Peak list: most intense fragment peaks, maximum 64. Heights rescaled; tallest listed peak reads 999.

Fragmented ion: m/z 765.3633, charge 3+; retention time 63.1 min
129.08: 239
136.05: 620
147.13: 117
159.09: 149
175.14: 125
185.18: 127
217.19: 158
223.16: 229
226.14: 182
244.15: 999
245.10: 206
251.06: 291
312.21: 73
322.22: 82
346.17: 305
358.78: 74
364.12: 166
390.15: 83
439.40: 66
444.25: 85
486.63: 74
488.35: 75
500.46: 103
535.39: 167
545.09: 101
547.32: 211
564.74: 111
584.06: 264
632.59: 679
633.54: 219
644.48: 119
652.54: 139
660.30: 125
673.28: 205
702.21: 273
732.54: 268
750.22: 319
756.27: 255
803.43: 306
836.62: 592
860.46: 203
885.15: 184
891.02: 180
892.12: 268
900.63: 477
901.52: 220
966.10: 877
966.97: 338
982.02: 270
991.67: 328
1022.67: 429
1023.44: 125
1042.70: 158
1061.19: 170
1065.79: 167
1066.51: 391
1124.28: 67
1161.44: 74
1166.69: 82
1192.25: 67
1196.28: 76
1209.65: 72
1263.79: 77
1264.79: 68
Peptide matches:
1. YSIMQGEYRDTFTIETDPK [very high]
Modifications: none
Chemical formula: C101H152N24O35S
Error: +4.7 ppm
Matched intensity: 49%
Bonds covered: 11 of 18
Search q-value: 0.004
From protein: Cadherin-5 (Cdh5, P55284)
Residues: 293-311
Measured neutral mass: 2293.068 Da
Residues whose order the peaks leave open: Y1-S2, G6-Y8, D10-T11, I14-D17
Ions assigned:
ion	m/z
y1	147.13
y2	244.15
y6	702.21
y7	803.43
y10	1166.69
y10^2	584.06
y14^2	836.62
y15^2	900.63
y16^2	966.10
y16^3	644.48
y17^2	1022.67
b2	251.06
b3	364.12
b5^2	312.21
b8^2	486.63
b9^2	564.74
b11^2	673.28
y1-H2O	129.08
y2-H2O	226.14
b3-H2O	346.17
a2	223.16
Imm-Y	136.05

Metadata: The sample originates from Mus musculus. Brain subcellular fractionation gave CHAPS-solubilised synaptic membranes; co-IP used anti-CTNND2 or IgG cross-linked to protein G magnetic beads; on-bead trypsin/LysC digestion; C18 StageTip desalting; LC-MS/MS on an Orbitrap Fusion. Recorded for this sample: strain: Swiss; material: brain synaptic membrane fraction; time: postnatal day 15. Peptides were produced with trypsin as the protease. Precursors were fragmented using HCD; instrument: Orbitrap Fusion. The fragment scans are low resolution (about ±0.5 m/z).